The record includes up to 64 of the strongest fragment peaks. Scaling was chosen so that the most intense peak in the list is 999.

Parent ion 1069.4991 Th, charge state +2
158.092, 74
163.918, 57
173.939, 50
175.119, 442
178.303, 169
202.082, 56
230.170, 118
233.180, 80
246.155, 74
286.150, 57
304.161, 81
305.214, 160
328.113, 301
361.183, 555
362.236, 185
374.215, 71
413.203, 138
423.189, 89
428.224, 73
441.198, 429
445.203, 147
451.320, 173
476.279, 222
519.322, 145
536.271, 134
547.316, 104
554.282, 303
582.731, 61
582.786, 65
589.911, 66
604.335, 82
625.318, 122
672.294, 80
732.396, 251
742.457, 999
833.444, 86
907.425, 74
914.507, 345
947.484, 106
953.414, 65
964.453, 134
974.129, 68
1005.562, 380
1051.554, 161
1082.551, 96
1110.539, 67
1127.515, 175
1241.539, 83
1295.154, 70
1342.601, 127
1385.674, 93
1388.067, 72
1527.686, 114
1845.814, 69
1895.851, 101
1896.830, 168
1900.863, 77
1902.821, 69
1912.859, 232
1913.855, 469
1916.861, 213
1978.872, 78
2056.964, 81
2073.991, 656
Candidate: (tmtpro)-GNAGQTNYGFANSTM(ox)ER - 0.99
Modifications: a TMTpro tag on the N-terminus and oxidation on M15 | Elemental formula: C82[13C]7H137N25[15N]2O32S | Calculated mass: 2136.9819 Da | Mass error: +0.8 ppm | Intensity explained: 27% | Backbone bonds with an ion: 11 of 16 | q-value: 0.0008 | Observed mass: 2136.984 Da
Ions assigned: y_1 175.12; y_2 304.16; b_1 362.24; b_2 476.28; b_3 547.32; b_4 604.34; b_5 732.40; b_6 833.44; b_7 947.48; b_8 1110.54; b_11 1385.67; y_1-NH3 158.09; y_2-H2O 286.15; y_8-CH4SO 907.43; y_8-H2O 953.41; y_9-CH4SO 964.45; y_10-CH4SO 1127.52; y_12-CH4SO 1342.60; y_14-CH4SO 1527.69; a_3 519.32; a_8 1082.55; tag ion 305.21

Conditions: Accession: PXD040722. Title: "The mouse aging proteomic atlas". The biological source of the sample is Mus musculus. Recorded for this sample: strain: C57BL/6J; genotype: wild type; mixed in run: ages 6, 15, 24 and 30 months. Digestion of the proteins employed trypsin. Acquisition instrument: Orbitrap Fusion Lumos.